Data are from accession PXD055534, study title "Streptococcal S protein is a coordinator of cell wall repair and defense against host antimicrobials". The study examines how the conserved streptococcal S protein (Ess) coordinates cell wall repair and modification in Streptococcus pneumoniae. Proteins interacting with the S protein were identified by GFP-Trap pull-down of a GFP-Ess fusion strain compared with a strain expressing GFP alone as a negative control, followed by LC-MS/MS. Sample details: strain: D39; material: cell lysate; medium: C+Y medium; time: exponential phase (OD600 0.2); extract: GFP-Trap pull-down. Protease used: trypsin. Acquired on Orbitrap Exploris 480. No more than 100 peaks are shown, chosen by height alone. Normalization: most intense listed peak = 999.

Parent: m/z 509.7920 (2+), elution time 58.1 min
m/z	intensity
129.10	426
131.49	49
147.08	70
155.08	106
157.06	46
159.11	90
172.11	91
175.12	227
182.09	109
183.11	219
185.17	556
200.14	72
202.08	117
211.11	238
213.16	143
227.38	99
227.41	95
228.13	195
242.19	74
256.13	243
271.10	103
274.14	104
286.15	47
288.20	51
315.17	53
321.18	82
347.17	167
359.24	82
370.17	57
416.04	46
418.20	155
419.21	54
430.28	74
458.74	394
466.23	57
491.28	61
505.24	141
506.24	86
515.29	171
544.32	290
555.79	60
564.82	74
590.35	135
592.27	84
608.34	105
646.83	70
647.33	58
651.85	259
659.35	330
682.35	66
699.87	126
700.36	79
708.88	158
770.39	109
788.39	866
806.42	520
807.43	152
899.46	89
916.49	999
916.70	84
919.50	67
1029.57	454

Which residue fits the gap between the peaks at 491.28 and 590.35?
gap=99.07; residue=valine (V); residue mass=99.07

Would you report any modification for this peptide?
No modification to report.

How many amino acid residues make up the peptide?
10 residues long.

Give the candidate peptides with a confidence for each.
VISEVGLSSK
Confidence: firm

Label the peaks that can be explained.
129.10 [y1-H2O], 185.17 [a2], 213.16 [b2], 321.18 [y3], 491.28 [y5], 590.35 [y6], 806.42 [y8], 807.43 [y8 isotope], 919.50 [y9]
Likely interfering peptide: LNSSVIKEDNAAIR, charge 3, m/z 510.61; its peaks: 175.12 [y1], 228.13 [b2], 288.20 [y2], 315.17 [b3], 430.28 [y4], 544.32 [y5], 659.35 [y6], 788.39 [y7], 916.49 [y8], 1029.57 [y9]